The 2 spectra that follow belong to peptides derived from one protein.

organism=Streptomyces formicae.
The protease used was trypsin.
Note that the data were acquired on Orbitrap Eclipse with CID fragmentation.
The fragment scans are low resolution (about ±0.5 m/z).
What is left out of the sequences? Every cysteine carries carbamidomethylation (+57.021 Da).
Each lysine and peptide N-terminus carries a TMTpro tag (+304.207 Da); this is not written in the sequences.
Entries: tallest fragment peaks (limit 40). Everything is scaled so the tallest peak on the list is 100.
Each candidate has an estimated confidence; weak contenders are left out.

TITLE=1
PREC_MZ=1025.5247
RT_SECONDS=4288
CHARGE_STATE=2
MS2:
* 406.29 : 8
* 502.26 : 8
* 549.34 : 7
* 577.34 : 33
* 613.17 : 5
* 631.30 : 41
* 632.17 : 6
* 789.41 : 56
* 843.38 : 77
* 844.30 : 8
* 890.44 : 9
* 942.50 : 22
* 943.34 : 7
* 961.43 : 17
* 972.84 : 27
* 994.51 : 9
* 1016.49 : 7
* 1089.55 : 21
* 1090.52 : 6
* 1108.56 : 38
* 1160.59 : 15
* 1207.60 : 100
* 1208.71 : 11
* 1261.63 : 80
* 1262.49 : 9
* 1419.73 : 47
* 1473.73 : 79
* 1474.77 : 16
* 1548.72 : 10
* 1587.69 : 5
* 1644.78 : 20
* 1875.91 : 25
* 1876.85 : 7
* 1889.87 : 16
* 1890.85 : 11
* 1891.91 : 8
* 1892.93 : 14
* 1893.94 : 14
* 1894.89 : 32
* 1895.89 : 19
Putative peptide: TGNPDTAFVPDEIVDR
Reliability: 99%
Fragment matches:
1207.60	b9
1261.63	y11
1473.73	y13
843.38	y7
789.41	b5
1419.73	b11
631.30	y5
1108.56	b8
577.34	b3
1875.91	b15
942.50	y8
1089.55	y9
1644.78	y15
961.43	b7
1474.77	y13 13C
1160.59	y10
1208.71	b9 13C
1548.72	b12
890.44	b6
1262.49	y11 13C
502.26	y4
844.30	y7 13C
406.29	b1
1876.85	b15 13C
549.34	a3
943.34	y8 13C
1016.49	prec-H2O 2+
632.17	y5 13C
1587.69	y14

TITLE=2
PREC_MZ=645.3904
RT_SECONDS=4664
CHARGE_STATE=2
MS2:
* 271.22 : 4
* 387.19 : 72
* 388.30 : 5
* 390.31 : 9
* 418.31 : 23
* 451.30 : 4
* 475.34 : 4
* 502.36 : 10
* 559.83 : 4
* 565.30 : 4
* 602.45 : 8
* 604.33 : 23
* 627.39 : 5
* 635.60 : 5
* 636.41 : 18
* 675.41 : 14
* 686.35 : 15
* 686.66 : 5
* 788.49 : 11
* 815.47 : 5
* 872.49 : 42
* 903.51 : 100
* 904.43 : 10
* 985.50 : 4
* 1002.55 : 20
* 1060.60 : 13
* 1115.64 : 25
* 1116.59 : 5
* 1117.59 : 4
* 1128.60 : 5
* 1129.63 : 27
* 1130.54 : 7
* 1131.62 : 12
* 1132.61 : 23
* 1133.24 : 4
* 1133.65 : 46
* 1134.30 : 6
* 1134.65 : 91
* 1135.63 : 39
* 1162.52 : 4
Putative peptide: LGEAIDVIR
Reliability: 99%
Fragment matches:
903.51	b6
387.19	y3
872.49	y8
1115.64	b8
418.31	b1
604.33	b3
1002.55	b7
636.41	prec-H2O 2+
686.35	y6
675.41	b4
788.49	b5
502.36	y4
904.43	b6 13C
390.31	a1
388.30	y3 13C
1116.59	b8 13C
815.47	y7
271.22	y2-NH3
475.34	b2

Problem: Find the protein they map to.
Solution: N5,N10-methylenetetrahydromethanopterin reductase-related protein (KY5_6757, A0A291QK15).

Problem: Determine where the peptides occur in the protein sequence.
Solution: LGEAIDVIR (113-121), TGNPDTAFVPDEIVDR (267-282).

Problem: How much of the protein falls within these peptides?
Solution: Together they cover 25 out of 332 residues (8%).